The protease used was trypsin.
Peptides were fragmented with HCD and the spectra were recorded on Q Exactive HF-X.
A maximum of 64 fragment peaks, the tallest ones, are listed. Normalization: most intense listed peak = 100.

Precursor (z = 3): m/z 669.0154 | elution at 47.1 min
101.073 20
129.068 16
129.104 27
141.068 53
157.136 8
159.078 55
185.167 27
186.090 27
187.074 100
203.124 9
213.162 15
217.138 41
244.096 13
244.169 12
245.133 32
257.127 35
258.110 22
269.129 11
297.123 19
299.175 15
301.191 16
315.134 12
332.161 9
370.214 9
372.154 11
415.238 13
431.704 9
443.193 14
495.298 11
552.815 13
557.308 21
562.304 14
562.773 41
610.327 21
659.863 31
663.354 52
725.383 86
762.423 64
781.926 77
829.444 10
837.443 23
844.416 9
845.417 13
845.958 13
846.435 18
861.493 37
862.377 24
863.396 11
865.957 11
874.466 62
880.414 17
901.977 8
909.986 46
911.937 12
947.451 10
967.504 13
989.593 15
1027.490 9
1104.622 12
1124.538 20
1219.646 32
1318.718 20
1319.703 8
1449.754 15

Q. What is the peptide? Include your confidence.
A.
- ADAGQIMVDDKVVTFNGPK | 0.99

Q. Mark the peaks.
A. {"imm Q": 101.07, "int. AG": 129.07, "y1-H2O": 129.10, "a2": 159.08, "int. GQ": 186.09, "b2": 187.07, "int. IM-CO": 217.14, "int. DAG": 244.10, "y2": 244.17, "int. IM": 245.13, "int. AGQ": 257.13, "b3": 258.11, "int. NGP": 269.13, "b4-H2O": 297.12, "int. GQI": 299.18, "y3": 301.19, "b4": 315.13, "int. AGQI": 370.21, "int. DAGQ": 372.15, "y4": 415.24, "b5": 443.19, "y9²⁺": 495.30, "y10²⁺": 552.82, "y5": 562.30, "y11²⁺": 610.33, "y12²⁺": 659.86, "y6": 663.35, "y13²⁺": 725.38, "y7": 762.42, "y14²⁺": 781.93, "y15-NH3²⁺": 837.44, "b16-NH3²⁺": 844.42, "y15²⁺": 845.96, "y8": 861.49, "y16-NH3²⁺": 865.96, "y16²⁺": 874.47, "y17²⁺": 909.99, "y18²⁺": 967.50, "y9": 989.59, "y10": 1104.62, "y11": 1219.65, "y12": 1318.72, "y13": 1449.75}

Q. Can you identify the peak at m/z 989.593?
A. Identity of m/z 989.593: y9 - the last 9 residues (KVVTFNGPK), charge 1+.

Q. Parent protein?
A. Sugar ABC transporter ATP-binding protein (KII88_04180, A0AB35FYN0, Leuconostoc gelidum), residues 54 to 72; the same sequence is also encoded elsewhere (other genes: 1).